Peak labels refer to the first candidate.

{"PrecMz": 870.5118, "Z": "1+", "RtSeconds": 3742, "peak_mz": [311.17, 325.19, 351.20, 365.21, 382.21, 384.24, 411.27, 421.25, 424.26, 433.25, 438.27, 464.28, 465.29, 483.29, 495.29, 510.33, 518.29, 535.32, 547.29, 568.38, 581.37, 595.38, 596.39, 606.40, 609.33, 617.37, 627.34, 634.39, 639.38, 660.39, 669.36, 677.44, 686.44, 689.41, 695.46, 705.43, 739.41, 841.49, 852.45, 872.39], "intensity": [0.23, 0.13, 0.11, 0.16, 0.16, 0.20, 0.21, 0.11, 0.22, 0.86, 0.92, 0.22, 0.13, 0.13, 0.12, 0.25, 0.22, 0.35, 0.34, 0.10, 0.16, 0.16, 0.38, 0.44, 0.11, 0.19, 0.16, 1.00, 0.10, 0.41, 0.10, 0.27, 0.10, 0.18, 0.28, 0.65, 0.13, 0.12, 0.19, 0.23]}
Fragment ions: 433.25 y4; 547.29 y5 +N; 660.39 y6 +I; 438.27 b4; 535.32 b5 +P; 634.39 b6 +V; 705.43 b7 +A; 421.25 b4-NH3; 518.29 b5-NH3; 617.37 b6-NH3; 606.40 a6; 677.44 a7; 311.17 int(NPV); 325.19 int(INP); 382.21 int(NPVA); 424.26 int(INPV)
Candidate: PLINPVAF, 0.99
Modifications: none | Elemental formula: C43H67N9O10 | Theoretical neutral mass: 869.5011 Da | Bond coverage: 6 of 7

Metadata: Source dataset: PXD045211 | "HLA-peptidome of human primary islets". This sample is of Homo sapiens origin. Experimental condition: material: pancreatic islets; clinical group: non-diabetic donor; treatment: none (untreated); extract: HLA class I-bound peptides (W6/32 immunoprecipitation). The workflow contained no protease digestion step. Acquisition instrument: timsTOF SCP.